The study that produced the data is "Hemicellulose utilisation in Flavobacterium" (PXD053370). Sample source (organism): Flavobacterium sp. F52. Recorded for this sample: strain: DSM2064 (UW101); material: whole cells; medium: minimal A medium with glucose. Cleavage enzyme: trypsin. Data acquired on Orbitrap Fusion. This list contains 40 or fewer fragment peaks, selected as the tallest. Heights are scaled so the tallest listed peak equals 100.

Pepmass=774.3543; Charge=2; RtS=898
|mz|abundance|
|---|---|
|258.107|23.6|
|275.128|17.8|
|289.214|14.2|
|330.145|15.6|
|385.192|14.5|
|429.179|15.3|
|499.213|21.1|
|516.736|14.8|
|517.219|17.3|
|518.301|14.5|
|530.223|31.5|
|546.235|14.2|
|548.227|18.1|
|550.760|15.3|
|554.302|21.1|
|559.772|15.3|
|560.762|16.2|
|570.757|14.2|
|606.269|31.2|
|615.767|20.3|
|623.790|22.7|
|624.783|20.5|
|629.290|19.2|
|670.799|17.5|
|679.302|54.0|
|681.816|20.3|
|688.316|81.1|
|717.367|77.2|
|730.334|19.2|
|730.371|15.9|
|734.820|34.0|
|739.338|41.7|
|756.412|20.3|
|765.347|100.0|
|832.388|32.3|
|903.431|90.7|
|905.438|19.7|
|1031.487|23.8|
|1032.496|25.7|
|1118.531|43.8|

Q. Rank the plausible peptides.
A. ATEGASQADYHELR [confident, 99%]

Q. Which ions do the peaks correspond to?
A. 554.302 = y4, 717.367 = y5, 832.388 = y6, 903.431 = y7, 1031.487 = y8, 1118.531 = y9, 559.772 = y9(2+), 623.790 = y11(2+), 688.316 = y12(2+), 517.219 = b6, 550.760 = y9-H2O(2+), 679.302 = y12-H2O(2+), 730.334 = y13-NH3(2+), 499.213 = b6-H2O, 765.347 = precursor-H2O(2+), 258.107 = internal EGA, 1032.496 = y8 isotope

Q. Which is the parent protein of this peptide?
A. Predicted dehydrogenase (SAMN02927916_4068, A0ABY0M1Q7, Flavobacterium anhuiense), residues 250 to 263 (not unique: other genes encoding it, 2).

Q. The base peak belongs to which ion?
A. The annotation at m/z 765.347 is precursor-H2O(2+), which stands for the whole peptide after loss of water.

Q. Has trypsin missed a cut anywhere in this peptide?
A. Missed cleavages: none.

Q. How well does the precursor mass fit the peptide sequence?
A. That is an error of -4.6 ppm, since the calculated m/z is 774.3579.